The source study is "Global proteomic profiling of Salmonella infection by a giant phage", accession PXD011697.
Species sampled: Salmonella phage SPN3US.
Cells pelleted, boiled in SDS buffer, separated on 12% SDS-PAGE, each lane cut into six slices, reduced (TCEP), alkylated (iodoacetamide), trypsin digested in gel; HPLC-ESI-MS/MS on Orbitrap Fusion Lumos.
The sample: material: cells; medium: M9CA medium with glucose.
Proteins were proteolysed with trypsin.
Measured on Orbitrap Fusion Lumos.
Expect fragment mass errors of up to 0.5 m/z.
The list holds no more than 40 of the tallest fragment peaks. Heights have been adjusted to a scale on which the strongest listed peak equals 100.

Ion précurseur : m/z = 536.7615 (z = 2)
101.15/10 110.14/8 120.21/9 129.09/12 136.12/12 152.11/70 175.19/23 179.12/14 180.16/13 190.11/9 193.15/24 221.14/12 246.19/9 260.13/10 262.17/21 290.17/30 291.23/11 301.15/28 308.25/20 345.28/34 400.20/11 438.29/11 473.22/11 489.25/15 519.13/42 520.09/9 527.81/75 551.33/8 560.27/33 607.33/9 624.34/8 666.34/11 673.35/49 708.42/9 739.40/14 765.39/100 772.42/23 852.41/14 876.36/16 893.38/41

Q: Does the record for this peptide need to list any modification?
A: Yes (acetylation on the N-terminus).

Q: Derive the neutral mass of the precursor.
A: Taking the proton mass 1.00728 off the m/z and then multiplying by 2 gives 1071.508 Da.

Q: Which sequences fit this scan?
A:
- [+42.0106]-HQGTFDVAR - 0.85
- another sequence or form - 0.15

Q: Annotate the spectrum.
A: 110.14: imm(H) | 120.21: imm(F) | 152.11: a1 | 175.19: y1 | 180.16: b1 | 246.19: y2 | 290.17: b2-H2O | 308.25: b2 | 345.28: y3 | 438.29: a4 or y8-H2O++ | 527.81: precursor-H2O++ | 607.33: y5 | 708.42: y6 | 765.39: y7 | 893.38: y8